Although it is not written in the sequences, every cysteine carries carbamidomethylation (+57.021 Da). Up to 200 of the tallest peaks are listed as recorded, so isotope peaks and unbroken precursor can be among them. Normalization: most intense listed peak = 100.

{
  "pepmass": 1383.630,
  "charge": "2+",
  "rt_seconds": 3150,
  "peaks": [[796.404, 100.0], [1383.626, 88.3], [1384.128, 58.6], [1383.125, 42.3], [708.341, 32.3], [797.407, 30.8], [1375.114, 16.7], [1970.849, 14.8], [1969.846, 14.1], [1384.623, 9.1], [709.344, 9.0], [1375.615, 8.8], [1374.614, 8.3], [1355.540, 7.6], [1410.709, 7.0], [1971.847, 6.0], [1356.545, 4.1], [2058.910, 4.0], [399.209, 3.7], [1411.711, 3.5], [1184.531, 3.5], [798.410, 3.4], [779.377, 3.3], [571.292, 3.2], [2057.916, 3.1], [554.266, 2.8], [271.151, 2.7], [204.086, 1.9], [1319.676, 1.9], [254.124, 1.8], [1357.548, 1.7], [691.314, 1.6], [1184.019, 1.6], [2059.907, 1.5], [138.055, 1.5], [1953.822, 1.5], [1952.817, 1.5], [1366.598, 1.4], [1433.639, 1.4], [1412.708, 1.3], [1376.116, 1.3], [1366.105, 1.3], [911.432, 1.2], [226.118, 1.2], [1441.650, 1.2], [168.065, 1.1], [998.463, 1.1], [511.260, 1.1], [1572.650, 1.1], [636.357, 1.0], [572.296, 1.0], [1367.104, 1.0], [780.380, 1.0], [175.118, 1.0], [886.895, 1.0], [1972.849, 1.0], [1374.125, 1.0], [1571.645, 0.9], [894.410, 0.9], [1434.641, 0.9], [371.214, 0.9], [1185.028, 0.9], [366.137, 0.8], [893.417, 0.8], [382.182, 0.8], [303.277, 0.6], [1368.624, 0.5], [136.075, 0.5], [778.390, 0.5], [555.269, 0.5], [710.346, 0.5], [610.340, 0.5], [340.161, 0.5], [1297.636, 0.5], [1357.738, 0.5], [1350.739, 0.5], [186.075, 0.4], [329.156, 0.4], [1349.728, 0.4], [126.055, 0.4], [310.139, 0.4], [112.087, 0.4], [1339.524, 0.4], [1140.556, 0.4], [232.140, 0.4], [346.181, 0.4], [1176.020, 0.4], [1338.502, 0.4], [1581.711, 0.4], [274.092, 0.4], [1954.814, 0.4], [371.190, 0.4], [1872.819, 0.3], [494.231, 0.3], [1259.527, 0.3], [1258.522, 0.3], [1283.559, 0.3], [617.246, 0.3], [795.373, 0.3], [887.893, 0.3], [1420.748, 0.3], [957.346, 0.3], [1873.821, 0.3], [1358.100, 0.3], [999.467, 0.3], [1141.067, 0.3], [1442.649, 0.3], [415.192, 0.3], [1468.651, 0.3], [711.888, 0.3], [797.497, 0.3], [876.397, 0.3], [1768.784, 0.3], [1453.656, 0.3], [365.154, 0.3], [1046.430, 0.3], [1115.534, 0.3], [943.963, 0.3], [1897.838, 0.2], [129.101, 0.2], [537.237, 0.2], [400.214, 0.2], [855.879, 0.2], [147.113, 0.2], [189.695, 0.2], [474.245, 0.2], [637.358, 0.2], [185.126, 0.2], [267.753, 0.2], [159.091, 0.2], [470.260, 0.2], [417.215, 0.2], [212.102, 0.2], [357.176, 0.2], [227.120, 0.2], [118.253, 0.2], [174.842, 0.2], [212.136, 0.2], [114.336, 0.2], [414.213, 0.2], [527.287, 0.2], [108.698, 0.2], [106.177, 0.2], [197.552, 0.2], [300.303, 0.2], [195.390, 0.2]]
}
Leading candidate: NRQPPDSGPMCDLLWSDPQPQNGR as its M+1 isotope (90%)
Formula: C115H177N37O39S2
Cleavages seen: 14 of 23
Source protein: Serine/threonine-protein phosphatase 5 (PPP5C, P53041)
Protein's organism: Homo sapiens
Peaks accounted for: y1 (175.118), y2 (232.140), y3 (346.181), y4 (474.245), y5 (571.292), y7 (796.404), y8 (911.432), y9 (998.463), y10 (1184.531), y12 (1410.709), y18 (2057.916), y21^2 (1184.019), b2 (271.151), b3 (399.209), b6 (708.341), b7 (795.373), b12 (1355.540), b14 (1581.711), b17 (1969.846), y3-NH3 (329.156), y5-NH3 (554.266), y7-NH3 (779.377), y8-H2O (893.417), y8-NH3 (894.410), b2-NH3 (254.124), b3-NH3 (382.182), b6-NH3 (691.314), b17-NH3 (1952.817), a3 (371.214), prec-H2O^2 (1374.125), prec-NH3^2 (1374.614), prec^2 (1383.125), internal QP (226.118), internal PPD (310.139), internal PQN (340.161), R-NH3 immonium (112.087), W immonium (159.091), internal QP 13C (227.120), b3 13C (400.214), y5-NH3 13C (555.269), y5 13C (572.296), b6 13C (709.344), b6 13C2 (710.346), y7-NH3 13C (780.380), y7 13C (797.407), y7 13C2 (798.410), y9 13C (999.467), b12 13C (1356.545), b12 13C2 (1357.548), prec-NH3^2 13C (1375.114), prec-NH3^2 13C2 (1375.615), prec-NH3^2 13C3 (1376.116), prec^2 13C (1383.626), prec^2 13C2 (1384.128), prec^2 13C3 (1384.623), y12 13C (1411.711), y12 13C2 (1412.708), b17-NH3 13C (1953.822), b17-NH3 13C2 (1954.814), b17 13C (1970.849), b17 13C2 (1971.847), b17 13C3 (1972.849), y18 13C (2058.910), y18 13C2 (2059.907)

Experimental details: The sample was obtained from Homo sapiens. Conditions of this sample: strain: HEK293; material: cells; extract: total proteome; method: SILAC labelling; fraction: 01. The digesting enzyme was trypsin. How were the ions fragmented? By HCD.